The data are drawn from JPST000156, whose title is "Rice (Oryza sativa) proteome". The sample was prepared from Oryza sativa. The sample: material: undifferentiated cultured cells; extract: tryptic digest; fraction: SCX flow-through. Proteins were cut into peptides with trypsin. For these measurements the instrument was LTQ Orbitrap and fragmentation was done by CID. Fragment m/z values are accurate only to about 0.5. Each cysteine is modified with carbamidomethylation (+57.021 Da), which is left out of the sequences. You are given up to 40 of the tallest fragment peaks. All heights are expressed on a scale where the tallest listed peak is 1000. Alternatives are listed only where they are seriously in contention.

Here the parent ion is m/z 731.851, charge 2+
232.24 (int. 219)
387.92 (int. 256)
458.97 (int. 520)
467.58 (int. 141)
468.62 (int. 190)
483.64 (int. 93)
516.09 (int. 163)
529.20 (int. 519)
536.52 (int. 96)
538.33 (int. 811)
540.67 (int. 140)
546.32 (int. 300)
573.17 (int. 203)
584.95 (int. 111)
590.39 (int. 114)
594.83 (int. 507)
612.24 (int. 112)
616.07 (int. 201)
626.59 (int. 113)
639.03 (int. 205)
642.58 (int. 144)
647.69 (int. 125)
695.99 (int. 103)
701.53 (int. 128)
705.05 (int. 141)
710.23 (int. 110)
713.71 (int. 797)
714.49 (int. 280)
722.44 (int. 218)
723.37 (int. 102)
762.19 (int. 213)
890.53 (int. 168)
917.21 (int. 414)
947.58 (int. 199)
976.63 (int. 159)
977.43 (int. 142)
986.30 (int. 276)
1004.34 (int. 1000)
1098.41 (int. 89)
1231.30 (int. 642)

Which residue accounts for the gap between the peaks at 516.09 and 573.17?
The observed gap, 57.08, agrees with the residue mass of glycine (G), 57.02.

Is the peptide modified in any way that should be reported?
Yes; cyclisation to pyroglutamate on the N-terminus.

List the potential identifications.
  (pyro)-QYLAGGQDTSNLGR	secure, 99%

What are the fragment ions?
y2 232.24 | b3 387.92 | b4 or y4 458.97 | b5 516.09 | y11-H2O++ or y5-NH3 529.20 | y11++ 538.33 | y5 546.32 | b6 573.17 | y12++ 594.83 | y7 762.19 | y8 890.53 | b9 917.21 | b10-H2O or y10-H2O 986.30 | y10 1004.34 | b12 1231.30

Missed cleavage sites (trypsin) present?
None present.